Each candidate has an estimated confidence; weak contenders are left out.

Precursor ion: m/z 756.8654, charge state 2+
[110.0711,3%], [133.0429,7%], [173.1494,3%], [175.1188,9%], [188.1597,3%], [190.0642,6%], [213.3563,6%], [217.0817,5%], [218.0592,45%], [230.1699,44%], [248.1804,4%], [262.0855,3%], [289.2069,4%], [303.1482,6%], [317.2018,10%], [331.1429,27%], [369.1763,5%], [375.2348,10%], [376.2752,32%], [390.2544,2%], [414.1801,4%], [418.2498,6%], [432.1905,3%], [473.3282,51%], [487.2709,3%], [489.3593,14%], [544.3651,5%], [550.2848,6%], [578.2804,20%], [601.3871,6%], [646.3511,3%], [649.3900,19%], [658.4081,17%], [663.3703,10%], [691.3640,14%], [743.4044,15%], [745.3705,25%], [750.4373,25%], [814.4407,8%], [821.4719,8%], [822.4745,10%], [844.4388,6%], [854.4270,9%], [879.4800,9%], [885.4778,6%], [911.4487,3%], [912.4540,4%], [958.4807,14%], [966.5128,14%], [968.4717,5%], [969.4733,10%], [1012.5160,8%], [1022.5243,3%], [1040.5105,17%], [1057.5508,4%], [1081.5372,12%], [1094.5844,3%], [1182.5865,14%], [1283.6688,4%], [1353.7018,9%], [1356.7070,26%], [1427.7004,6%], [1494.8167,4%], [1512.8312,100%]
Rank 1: C(+57.02)GLTDSETC(+57.02)LK(+229.16) (prob. 99%)
Modified residues: carbamidomethylation on C1, carbamidomethylation on C9 and a TMT 6/10/11-plex tag on K11
From protein: Mucin-5AC (MUC5AC, P98088)
Protein positions: 478-488
Taxon: Homo sapiens
Order not shown by the fragments: C1-G2
Fragment ions:
m/z 376.2752: y1
m/z 489.3593: y2
m/z 649.3900: y3
m/z 750.4373: y4
m/z 879.4800: y5
m/z 966.5128: y6
m/z 1081.5372: y7
m/z 1182.5865: y8
m/z 218.0592: b2
m/z 331.1429: b3
m/z 432.1905: b4
m/z 414.1801: b4-H2O
m/z 133.0429: a1
m/z 190.0642: a2
m/z 303.1482: a3
m/z 230.1699: intact tag

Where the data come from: The origin of the sample is Homo sapiens. Sample conditions: material: esophageal biopsy; multiplexed: Barrett's esophagus, paired adjacent normal and non-Barrett's control biopsies. Protease: trypsin. Instrument | Q Exactive HF-X. Note that fragments of known charge are reported as if singly charged.